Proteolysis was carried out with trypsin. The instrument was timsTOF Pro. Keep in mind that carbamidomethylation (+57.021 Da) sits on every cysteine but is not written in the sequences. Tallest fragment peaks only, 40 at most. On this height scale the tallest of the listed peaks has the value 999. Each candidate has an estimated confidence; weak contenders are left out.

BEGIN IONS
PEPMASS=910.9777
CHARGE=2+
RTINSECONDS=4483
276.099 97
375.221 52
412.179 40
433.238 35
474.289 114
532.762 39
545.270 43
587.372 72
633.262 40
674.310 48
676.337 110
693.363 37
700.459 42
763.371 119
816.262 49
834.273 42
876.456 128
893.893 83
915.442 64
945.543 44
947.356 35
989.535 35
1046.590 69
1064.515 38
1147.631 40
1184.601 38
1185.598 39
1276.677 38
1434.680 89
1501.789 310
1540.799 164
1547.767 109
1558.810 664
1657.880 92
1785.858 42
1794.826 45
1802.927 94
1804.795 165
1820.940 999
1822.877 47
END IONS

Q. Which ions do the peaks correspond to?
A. 375.221 (y3) | 474.289 (y4) | 587.372 (y5) | 700.459 (y6) | 945.543 (y8) | 1046.590 (y9) | 1147.631 (y10) | 1276.677 (y11) | 1501.789 (y13) | 1558.810 (y14) | 1657.880 (y15) | 545.270 (b5) | 674.310 (b6) | 1540.799 (y14-18) | 1820.940 (precursor) | 412.179 (int(GPQE))

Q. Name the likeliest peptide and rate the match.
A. YVGPQETTNMLIVDIK
Certainty: 99%
Next best: none in contention

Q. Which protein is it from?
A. Alpha-2-macroglobulin-like (LOC113115113, A0A6P6QXH9, Carassius auratus), residues 1329 to 1344.

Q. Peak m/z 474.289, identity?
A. m/z 474.289 is identified as y4, representing the last 4 residues (VDIK), charge 1+.